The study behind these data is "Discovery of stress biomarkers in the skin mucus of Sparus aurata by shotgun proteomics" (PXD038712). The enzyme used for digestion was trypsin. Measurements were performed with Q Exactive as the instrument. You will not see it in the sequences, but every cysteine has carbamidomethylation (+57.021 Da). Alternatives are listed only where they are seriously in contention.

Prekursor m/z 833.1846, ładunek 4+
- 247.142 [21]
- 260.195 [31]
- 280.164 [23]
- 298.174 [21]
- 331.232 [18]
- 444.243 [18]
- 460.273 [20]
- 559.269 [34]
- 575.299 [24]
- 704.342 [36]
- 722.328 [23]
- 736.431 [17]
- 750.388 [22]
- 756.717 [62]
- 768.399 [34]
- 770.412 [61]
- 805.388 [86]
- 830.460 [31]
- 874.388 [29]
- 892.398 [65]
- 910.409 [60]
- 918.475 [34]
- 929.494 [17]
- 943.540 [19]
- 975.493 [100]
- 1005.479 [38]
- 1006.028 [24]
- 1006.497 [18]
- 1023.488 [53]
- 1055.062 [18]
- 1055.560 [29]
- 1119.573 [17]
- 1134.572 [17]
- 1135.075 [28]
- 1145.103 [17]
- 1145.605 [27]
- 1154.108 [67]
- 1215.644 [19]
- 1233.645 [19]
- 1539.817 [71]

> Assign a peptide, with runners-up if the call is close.
DSKLDYSTIPTVVFSHPPIGTVGLTEDEAIK
Estimated probability: 99%

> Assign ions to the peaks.
mz,ion
260.20,y2
331.23,y3
460.27,y4
575.30,y5
704.34,y6
805.39,y7
918.48,y8
975.49,y9
1539.82,y15
770.41,y15²⁺
1055.06,y20²⁺
1154.11,y22²⁺
444.24,b4
559.27,b5
722.33,b6
910.41,b8
1023.49,b9
1145.10,y22-H2O²⁺
1145.61,y22-NH3²⁺
892.40,b8-H2O
1005.48,b9-H2O
1119.57,b21-H2O²⁺
247.14,internal VF
280.16,internal PTV-H2O
298.17,internal PTV
1055.56,y20²⁺ iso1

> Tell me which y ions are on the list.
y2, y3, y4, y5, y6, y7, y8, y9, y15, y20 and y22.

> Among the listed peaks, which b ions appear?
b4, b5, b6, b8 and b9.

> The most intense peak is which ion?
The signal at m/z 975.493 is annotated y9: the last 9 residues (GLTEDEAIK), charge 1+.